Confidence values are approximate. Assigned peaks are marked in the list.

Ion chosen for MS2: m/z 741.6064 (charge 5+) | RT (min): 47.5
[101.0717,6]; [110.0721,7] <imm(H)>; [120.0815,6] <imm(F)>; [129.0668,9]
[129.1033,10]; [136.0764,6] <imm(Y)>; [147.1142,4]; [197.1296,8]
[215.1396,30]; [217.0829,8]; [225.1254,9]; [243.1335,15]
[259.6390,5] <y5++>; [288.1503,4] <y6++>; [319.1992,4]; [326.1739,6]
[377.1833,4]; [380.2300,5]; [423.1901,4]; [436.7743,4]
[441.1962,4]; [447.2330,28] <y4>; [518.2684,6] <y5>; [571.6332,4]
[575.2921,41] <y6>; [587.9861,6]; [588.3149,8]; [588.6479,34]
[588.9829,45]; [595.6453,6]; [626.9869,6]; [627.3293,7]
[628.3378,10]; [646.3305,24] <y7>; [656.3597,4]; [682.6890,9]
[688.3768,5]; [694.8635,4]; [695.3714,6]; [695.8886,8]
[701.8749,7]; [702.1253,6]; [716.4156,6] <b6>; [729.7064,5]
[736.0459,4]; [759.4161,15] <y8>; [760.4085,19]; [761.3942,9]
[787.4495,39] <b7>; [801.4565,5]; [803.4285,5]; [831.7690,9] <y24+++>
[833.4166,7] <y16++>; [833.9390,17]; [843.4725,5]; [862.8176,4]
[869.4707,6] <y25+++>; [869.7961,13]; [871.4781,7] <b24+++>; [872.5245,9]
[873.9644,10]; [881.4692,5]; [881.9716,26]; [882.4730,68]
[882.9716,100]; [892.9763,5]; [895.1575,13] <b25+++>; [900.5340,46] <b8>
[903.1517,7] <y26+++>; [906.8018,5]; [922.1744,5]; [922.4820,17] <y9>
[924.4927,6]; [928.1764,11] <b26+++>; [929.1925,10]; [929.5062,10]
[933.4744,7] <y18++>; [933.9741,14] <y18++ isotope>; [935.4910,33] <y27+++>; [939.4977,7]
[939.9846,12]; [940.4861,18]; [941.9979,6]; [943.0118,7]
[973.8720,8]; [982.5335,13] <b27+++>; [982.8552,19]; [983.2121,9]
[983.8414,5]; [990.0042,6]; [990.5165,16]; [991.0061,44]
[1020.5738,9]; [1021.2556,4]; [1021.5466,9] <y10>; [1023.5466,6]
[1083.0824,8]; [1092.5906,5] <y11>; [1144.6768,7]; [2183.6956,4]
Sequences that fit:
- VAIREFALPTLSIEGLKSLYDTGHAVYLAGAGNTR [high, 90%]
Modifications: none | Theoretical neutral mass: 3702.9733 Da | Precursor error: +6.0 ppm | Intensity explained: 32% | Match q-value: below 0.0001 | Precursor neutral mass: 3702.996 Da | Residues whose order the peaks leave open: V1-F6, S12-K17, S18-L19, Y20-H24, G32-R35

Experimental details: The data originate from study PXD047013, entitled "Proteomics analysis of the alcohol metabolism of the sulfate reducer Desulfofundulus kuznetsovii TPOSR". The sample was taken from Desulfofundulus sp. TPOSR. Experimental condition: strain: TPOSR (DSM 110707); genome: GCF_011393055.1; material: cells; treatment: lactate (20 mM) as electron donor; time: mid-exponential phase. Protease for the digest: trypsin. Precursors were fragmented using HCD; instrument: Orbitrap Exploris 480.